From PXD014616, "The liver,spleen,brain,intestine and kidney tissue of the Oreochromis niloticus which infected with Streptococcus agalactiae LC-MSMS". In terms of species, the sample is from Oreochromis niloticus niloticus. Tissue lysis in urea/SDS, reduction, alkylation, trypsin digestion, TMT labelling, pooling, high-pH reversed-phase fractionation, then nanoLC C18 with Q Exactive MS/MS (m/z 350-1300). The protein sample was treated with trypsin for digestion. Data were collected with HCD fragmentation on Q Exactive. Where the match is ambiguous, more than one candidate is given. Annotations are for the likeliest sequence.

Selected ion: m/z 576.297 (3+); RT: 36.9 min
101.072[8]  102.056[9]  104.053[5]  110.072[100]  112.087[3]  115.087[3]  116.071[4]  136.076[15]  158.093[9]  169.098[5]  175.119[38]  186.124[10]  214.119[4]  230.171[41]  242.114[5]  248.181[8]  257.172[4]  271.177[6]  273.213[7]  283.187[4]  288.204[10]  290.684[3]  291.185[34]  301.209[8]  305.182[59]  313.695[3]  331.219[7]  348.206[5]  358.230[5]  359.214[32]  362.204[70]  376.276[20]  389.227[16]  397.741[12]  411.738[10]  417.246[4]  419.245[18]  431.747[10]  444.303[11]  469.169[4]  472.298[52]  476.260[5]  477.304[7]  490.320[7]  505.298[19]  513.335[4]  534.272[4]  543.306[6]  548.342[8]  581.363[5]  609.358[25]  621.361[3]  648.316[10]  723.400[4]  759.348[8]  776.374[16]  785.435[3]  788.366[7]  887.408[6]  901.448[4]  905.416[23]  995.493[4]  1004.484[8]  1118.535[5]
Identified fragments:
* 175.12 = y1 +R
* 288.20 = y2 +L
* 419.25 = y3 +M
* 534.27 = y4 +D
* 648.32 = y5 +N
* 776.37 = y6 +Q
* 905.42 = y7 +E
* 1004.48 = y8 +V
* 1118.54 = y9 +N
* 359.21 = b1 +(tmt)-E
* 472.30 = b2 +I
* 609.36 = b3 +H
* 305.18 = b3++
* 723.40 = b4 +N
* 362.20 = b4++
* 411.74 = b5++ +V
* 476.26 = b6++ +E
* 158.09 = y1-NH3
* 271.18 = y2-NH3
* 759.35 = y6-NH3
* 887.41 = y7-H2O
* 331.22 = a1
* 444.30 = a2
* 581.36 = a3
* 186.12 = int(NV-CO)
* 214.12 = int(NV)
* 101.07 = imm(Q)
* 102.06 = imm(E)
* 104.05 = imm(M)
* 110.07 = imm(H)
* 112.09 = imm(R-NH3)
* 230.17 = cleaved tag
Top candidate: (tmt)-EIHNVEQNDMLR
Certainty: 99%
Theoretical neutral mass: 1725.8671 Da
Cleavages seen: 11 of 11
Taxon: Oreochromis niloticus
Stretches of unproven order: none